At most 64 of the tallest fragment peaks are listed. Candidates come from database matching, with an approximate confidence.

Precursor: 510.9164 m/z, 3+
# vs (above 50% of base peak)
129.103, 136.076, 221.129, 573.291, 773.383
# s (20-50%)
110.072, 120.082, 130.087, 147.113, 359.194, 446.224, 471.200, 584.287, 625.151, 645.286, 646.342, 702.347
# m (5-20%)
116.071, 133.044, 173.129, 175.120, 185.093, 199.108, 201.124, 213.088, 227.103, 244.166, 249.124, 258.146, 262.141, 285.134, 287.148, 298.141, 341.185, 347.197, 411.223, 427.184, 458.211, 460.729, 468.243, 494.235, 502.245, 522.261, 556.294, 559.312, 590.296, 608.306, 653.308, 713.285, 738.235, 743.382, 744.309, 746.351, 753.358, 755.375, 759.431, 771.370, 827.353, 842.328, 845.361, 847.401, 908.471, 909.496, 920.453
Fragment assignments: 110.072 is Imm-H; 120.082 is Imm-F; 129.103 is y1-H2O; 130.087 is y1-NH3; 133.044 is Imm-C(cam); 147.113 is y1; 258.146 is y2-H2O; 285.134 is b2; 287.148 is y5²⁺; 298.141 is internal PEA; 347.197 is y3; 411.223 is internal LPEA; 427.184 is internal PEAE; 471.200 is b4; 522.261 is y9-NH3²⁺; 573.291 is y5; 584.287 is b5; 744.309 is b6; 827.353 is b7-H2O; 845.361 is b7
Peptide candidates:
  FHADLC[+57.0215]TLPEAEK (0.99)
Modified residues: carbamidomethylation on C6
Elemental formula: C67H103N17O22S
Calculated monoisotopic mass: 1529.7184 Da
Share of listed intensity explained: 35%
Observed mass: 1529.727 Da
Specificity: one end was not made by the enzyme

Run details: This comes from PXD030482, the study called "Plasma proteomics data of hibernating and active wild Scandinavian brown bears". Species of origin: Ursus arctos arctos. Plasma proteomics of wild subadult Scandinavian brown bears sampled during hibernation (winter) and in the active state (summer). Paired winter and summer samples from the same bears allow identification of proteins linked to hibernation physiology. The sample: material: blood plasma (EDTA); extract: 50K MWCO filter permeate. The protein sample was treated with trypsin for digestion. MS instrument: Q Exactive HF | fragmentation: HCD.